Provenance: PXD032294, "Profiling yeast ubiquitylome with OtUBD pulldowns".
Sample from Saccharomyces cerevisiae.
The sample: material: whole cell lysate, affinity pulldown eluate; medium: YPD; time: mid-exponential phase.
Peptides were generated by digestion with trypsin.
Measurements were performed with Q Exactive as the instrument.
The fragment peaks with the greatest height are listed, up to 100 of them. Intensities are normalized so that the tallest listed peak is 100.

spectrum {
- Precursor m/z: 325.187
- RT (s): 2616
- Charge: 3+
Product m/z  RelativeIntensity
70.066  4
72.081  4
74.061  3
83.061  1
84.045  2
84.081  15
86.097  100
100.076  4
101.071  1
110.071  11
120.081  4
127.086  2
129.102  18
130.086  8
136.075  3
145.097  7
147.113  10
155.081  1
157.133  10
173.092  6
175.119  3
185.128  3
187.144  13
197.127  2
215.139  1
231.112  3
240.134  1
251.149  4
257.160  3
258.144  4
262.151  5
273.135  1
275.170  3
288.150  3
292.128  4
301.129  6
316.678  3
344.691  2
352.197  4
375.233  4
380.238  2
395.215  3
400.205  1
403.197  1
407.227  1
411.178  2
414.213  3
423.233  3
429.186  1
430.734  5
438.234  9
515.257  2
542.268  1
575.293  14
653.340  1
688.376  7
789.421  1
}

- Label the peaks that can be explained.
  {"147.113": "y1", "74.061": "y1^2", "275.170": "y2", "438.234": "y3", "575.293": "y4", "288.150": "y4^2", "688.376": "y5", "344.691": "y5^2", "789.421": "y6", "395.215": "y6^2", "430.734": "y7^2", "185.128": "b2", "129.102": "y1-H2O", "130.086": "y1-NH3", "257.160": "y2-H2O", "258.144": "y2-NH3", "157.133": "a2", "145.097": "int. AT-CO", "155.081": "int. AT-H2O", "173.092": "int. AT", "187.144": "int. TL-CO", "197.127": "int. TL-H2O", "215.139": "int. TL", "251.149": "int. LH", "273.135": "int. HY-CO", "292.128": "int. YQ", "301.129": "int. HY", "352.197": "int. TLH", "414.213": "int. LHY", "423.233": "int. ATLH", "429.186": "int. HYQ", "515.257": "int. TLHY", "542.268": "int. LHYQ", "84.045": "immonium Q-NH3", "84.081": "immonium K-NH3", "86.097": "immonium L/I", "101.071": "immonium Q", "110.071": "immonium H", "136.075": "immonium Y"}

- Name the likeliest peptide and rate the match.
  {"LATLHYQK": "99%"}